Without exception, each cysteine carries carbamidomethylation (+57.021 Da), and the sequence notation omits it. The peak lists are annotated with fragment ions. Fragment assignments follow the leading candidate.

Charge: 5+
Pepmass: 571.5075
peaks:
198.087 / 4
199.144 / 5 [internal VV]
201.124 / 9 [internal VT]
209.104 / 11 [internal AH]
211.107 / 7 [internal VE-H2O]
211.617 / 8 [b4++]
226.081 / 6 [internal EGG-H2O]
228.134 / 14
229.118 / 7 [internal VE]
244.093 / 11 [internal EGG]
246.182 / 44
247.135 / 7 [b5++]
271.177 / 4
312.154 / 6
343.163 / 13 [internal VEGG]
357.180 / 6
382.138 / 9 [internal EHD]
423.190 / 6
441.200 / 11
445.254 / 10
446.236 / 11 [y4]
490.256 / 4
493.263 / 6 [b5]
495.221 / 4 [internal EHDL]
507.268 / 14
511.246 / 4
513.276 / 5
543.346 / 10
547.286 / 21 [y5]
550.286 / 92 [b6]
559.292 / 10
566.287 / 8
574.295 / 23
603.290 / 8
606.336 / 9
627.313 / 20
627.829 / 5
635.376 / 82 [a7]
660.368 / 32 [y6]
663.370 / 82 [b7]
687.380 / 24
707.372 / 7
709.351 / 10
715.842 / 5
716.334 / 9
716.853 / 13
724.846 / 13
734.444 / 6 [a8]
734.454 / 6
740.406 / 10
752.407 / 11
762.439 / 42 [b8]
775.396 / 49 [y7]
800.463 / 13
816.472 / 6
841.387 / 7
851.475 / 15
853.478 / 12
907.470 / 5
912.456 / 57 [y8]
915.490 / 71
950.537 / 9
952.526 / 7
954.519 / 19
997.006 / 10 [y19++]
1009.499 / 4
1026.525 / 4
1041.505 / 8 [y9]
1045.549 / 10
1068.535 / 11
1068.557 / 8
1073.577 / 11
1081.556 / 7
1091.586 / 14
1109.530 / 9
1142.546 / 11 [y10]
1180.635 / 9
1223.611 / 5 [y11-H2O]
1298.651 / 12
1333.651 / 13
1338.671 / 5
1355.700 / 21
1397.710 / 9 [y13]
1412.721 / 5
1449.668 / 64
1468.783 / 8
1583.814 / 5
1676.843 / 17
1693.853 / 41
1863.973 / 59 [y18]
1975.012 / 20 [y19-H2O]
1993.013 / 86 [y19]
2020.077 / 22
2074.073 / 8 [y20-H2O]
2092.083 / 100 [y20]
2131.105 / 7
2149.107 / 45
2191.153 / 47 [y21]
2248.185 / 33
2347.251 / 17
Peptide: RAHGAGIVVEGGRPVGVVTEHDLTGVDR, probability 0.99
Modifications: none
Chemical formula: C121H201N41O39
Monoisotopic mass: 2852.5005 Da
Precursor error: +0.2 ppm
Protein: GMP reductase (guaB3, A0ABY3ZAC7)
Protein positions: 118-145

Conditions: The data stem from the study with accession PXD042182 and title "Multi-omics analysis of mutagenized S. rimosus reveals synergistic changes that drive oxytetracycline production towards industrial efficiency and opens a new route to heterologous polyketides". Origin (species): Streptomyces rimosus subsp. rimosus. Recorded for this sample: material: cells. Enzymatic digestion was performed using trypsin. The instrument in this experiment was Q Exactive HF. Processing: isotope clusters collapsed and converted to charge 1; other peaks left as measured.